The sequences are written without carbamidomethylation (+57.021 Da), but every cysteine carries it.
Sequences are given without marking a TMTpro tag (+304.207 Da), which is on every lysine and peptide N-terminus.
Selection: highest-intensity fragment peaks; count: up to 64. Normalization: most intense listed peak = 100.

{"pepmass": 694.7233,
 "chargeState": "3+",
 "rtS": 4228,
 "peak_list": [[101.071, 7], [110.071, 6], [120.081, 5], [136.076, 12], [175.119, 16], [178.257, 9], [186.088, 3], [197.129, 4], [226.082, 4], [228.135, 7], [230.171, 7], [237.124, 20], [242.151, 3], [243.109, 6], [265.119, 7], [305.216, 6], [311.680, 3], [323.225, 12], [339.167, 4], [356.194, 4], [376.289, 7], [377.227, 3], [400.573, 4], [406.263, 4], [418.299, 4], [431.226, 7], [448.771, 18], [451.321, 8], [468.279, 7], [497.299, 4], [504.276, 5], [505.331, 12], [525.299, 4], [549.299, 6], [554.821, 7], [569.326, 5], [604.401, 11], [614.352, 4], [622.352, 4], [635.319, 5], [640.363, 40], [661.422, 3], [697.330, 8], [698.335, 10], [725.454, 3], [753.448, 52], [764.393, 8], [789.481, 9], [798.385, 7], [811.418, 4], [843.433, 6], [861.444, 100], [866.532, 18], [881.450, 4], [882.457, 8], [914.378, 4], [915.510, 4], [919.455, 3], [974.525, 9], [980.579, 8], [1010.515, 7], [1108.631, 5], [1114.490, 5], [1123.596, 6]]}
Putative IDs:
#1 YTAILNQIPSQSSSIR, probability 99%
Formula: C85[13C]7H153N23[15N]2O29
Theoretical neutral mass: 2081.1442 Da
Matched intensity: 56%
Cleavages seen: 11 of 15
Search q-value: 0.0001
Protein match: Collagen alpha-1(XIV) chain (Col14a1, Q80X19)
Location: 1636-1651
Protein's organism: Mus musculus
Observed mass: 2081.148 Da
Order not fixed by the main ion series: S10-Q11, S12-I15
Fragment assignments:
  861.444 y8
  753.448 b4
  640.363 b3
  866.532 b5
  175.119 y1
  136.076 imm(Y)
  974.525 y9
  764.393 y7
  980.579 b6
  228.135 internal-LN
  468.279 b1
  431.226 y8++
  101.071 imm(Q)
  243.109 internal-NQ
  305.216 whole tag
  843.433 y8-H2O
  549.299 y5
  1108.631 b7
  569.326 b2
  622.352 b3-H2O
  356.194 internal-LNQ
  725.454 a4
  242.151 internal-QI

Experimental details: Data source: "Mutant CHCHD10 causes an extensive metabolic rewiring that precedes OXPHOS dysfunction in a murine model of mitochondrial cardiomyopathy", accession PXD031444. The sample was sourced from Mus musculus. Sample conditions: material: heart. The sample was digested using trypsin. Acquisition: HCD on Orbitrap Fusion Lumos.